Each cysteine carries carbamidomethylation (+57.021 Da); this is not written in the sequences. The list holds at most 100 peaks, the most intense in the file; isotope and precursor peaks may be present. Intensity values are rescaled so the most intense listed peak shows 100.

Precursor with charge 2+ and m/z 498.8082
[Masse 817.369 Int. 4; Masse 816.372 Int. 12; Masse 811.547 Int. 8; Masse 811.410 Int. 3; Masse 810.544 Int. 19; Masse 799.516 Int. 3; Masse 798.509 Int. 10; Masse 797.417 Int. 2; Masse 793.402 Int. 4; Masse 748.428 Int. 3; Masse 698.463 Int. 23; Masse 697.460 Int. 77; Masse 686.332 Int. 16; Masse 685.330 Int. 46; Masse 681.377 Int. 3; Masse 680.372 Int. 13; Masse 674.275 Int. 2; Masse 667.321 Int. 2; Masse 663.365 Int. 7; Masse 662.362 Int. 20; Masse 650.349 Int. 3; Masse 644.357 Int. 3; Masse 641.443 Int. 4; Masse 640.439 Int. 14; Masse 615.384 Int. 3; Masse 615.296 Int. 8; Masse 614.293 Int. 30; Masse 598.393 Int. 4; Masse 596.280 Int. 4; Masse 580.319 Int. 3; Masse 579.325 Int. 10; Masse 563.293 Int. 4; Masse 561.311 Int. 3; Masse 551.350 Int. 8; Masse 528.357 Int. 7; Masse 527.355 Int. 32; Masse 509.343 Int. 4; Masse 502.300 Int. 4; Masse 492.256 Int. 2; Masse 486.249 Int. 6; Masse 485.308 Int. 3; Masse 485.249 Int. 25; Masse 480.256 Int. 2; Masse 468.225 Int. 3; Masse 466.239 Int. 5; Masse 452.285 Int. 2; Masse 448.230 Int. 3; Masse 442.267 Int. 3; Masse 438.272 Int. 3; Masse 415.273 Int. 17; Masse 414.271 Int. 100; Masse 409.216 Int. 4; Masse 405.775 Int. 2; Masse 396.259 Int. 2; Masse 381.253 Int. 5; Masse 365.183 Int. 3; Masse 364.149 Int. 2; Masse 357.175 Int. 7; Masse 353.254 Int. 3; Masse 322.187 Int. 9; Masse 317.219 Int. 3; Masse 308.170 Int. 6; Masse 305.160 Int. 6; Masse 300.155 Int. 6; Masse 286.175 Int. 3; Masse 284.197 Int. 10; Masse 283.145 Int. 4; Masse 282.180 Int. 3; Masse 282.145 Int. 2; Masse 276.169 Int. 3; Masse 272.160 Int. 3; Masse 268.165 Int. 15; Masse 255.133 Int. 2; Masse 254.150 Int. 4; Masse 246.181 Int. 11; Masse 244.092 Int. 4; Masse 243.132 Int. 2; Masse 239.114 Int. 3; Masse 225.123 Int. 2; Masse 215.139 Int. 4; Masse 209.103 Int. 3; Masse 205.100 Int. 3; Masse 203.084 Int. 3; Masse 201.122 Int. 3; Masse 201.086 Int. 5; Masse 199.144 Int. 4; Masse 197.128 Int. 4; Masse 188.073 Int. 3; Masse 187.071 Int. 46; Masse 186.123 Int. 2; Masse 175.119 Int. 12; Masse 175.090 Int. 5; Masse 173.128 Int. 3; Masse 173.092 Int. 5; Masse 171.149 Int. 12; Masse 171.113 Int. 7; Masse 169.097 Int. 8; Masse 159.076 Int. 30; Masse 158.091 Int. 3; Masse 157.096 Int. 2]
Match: GELGIIPAVK
Conf.: firm, 99%
Modifications: none
Formula: C46H81N11O13
Monoisotopic mass: 995.6015 Da
From protein: Probable 2,3-bisphosphoglycerate-independent phosphoglycerate mutase (apgM, O66820)
Position in protein: 381-390
Protein's organism: Aquifex aeolicus
Observed mass: 995.602 Da
Assigned peaks:
  246.181 y2
  317.219 y3
  414.271 y4
  527.355 y5
  640.439 y6
  697.460 y7
  810.544 y8
  405.775 y8 2+
  187.071 b2
  300.155 b3
  357.175 b4
  396.259 y4-H2O
  282.145 b3-H2O
  159.076 a2
  272.160 a3
  169.097 internal-PA
  171.113 internal-LG
  215.139 internal-EL-CO
  225.123 internal-EL-H2O
  243.132 internal-EL
  268.165 internal-PAV
  282.180 internal-IPA
  284.197 internal-LGI
  188.073 b2 iso1
  415.273 y4 iso1
  528.357 y5 iso1
  641.443 y6 iso1
  698.463 y7 iso1
  811.547 y8 iso1

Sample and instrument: Species of origin: Aquifex aeolicus. Recorded for this sample: strain: VF5; material: cells; medium: SME mineral medium with thiosulfate under H2/CO2; time: late exponential phase; extract: total protein extract (5% SDS), S-Trap digestion. Proteins were subjected to digestion with trypsin. Peptides were fragmented with HCD and the spectra were recorded on Q Exactive.